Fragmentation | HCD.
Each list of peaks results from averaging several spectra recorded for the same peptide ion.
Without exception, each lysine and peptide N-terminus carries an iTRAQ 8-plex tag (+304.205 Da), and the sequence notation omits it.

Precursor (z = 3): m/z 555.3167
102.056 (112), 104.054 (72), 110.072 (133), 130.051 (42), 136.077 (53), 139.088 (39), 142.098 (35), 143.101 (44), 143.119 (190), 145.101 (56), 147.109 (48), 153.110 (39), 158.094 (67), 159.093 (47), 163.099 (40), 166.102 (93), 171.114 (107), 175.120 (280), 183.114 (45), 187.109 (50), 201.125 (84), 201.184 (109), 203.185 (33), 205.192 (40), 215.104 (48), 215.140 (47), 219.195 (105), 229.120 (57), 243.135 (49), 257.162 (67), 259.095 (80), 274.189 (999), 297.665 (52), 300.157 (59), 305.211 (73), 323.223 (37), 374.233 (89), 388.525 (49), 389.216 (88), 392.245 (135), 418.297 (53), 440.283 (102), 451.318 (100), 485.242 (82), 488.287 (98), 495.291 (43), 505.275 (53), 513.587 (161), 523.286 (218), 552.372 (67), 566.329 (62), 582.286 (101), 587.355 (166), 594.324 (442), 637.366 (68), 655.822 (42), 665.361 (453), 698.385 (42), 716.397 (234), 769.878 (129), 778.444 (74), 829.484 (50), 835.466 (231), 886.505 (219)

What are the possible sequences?
  SMAALGIEVVDVR | 99%

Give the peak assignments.
imm E	102.056
imm M	104.054
internal LG-CO	143.119
y1-NH3	158.094
internal LG	171.114
y1	175.120
internal VD-CO	187.109
internal EV-CO	201.125
internal VD	215.104
internal IE-CO	215.140
internal EV	229.120
internal IE	243.135
y2-NH3	257.162
y2	274.189
internal GIE	300.157
intact tag	305.211
y3	389.216
b1	392.245
y4	488.287
a2	495.291
b2-H2O	505.275
b2	523.286
a3	566.329
y5	587.355
b3	594.324
a4	637.366
b4	665.361
y6-H2O	698.385
y6	716.397
b5	778.444
y7	829.484
b6	835.466
y8	886.505